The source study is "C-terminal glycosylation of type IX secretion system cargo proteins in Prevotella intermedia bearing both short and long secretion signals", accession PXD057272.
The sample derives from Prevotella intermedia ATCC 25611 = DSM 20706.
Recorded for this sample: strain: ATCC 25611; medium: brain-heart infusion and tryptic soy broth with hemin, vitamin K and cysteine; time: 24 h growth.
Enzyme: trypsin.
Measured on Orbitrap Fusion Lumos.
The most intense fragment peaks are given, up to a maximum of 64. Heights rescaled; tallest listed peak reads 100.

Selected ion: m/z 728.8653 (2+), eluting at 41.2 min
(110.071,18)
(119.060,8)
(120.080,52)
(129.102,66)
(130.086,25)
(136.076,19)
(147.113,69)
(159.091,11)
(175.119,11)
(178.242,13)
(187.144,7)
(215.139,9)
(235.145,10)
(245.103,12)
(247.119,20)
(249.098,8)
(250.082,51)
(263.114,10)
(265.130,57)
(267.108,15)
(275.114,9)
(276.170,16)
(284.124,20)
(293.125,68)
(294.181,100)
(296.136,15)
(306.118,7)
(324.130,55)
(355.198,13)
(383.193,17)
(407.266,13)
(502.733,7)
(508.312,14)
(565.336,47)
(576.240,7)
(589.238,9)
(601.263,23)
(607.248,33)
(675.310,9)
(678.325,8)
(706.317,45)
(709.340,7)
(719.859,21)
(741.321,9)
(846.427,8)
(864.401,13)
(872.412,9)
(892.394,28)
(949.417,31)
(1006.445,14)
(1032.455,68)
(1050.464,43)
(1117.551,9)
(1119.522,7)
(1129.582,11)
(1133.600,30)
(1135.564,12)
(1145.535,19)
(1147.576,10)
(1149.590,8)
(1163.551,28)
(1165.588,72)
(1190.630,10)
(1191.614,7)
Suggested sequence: EH(cam)PADVWGTIFK
Confidence: leaning
Peak assignments:
mz,ion
147.113,y(1)
294.181,y(2)
407.266,y(3)
508.312,y(4)
565.336,y(5)
1133.600,y(10)
324.130,b(2)
607.248,b(5)
706.317,b(6)
892.394,b(7)
949.417,b(8)
1050.464,b(9)
1163.551,b(10)
129.102,y(1)-H2O
130.086,y(1)-NH3
276.170,y(2)-H2O
306.118,b(2)-H2O
589.238,b(5)-H2O
1032.455,b(9)-H2O
1145.535,b(10)-H2O
296.136,a(2)
678.325,a(6)
864.401,a(7)
719.859,p-H2O++
187.144,int. TI-CO
215.139,int. TI
284.124,int. PAD
383.193,int. PADV
110.071,imm(H)
120.080,imm(F)
159.091,imm(W)